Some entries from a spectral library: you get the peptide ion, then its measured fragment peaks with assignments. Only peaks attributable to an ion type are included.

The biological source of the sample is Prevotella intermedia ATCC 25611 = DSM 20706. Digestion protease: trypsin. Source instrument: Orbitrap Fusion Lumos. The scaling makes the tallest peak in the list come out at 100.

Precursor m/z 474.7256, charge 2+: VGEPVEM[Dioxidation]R
84.044: 10 <imm. E-H2O>; 102.054: 31 <imm. E>; 112.087: 10 <imm. R-NH3>; 129.102: 100 <a2>; 157.097: 38 <b2>;
158.092: 11 <y1-NH3>; 175.118: 58 <y1>; 258.143: 7 <a3>; 286.138: 7 <b3>; 332.159: 41 <y5^2+>;
338.149: 17 <y2>; 467.190: 32 <y3>; 566.259: 22 <y4>; 646.287: 6 <y5-NH3>; 663.312: 100 <y5>;
792.356: 9 <y6>; 849.375: 44 <y7>
Reliability: good

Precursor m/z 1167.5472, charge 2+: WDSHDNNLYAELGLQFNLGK
110.071: 61 <imm. H>; 120.081: 43 <imm. F>; 129.102: 74 <y1-H2O>; 130.086: 24 <y1-NH3>; 136.075: 41 <imm. Y>;
147.112: 56 <y1>; 171.113: 22 <int(LG)>; 186.124: 23 <y2-H2O>; 200.139: 31 <int(NL-CO)>; 204.134: 100 <y2>;
225.098: 35 <int(SH)>; 228.135: 24 <int(NL)>; 243.133: 24 <int(EL)>; 262.118: 45 <int(FN)>; 299.172: 40 <int(GLQ)>;
317.218: 84 <y3>; 340.126: 36 <int(DSH)>; 431.262: 73 <y4>; 446.241: 31 <int(GLQF)>; 578.331: 91 <y5>;
641.228: 34 <b5>; 689.361: 43 <y6-NH3>; 706.388: 47 <y6>; 755.274: 26 <b6>; 758.331: 22 <b13^2+>;
819.473: 29 <y7>; 852.294: 46 <b7-NH3>; 869.320: 56 <b7>; 876.494: 63 <y8>; 964.383: 23 <b8-H2O>;
965.375: 41 <b8-NH3>; 982.406: 82 <b8>; 989.581: 52 <y9>; 1118.621: 31 <y10>; 1145.466: 69 <b9>;
1189.656: 53 <y11>; 1216.506: 39 <b10>; 1345.557: 36 <b11>; 1352.724: 43 <y12>; 1465.795: 24 <y13>
Reliability: good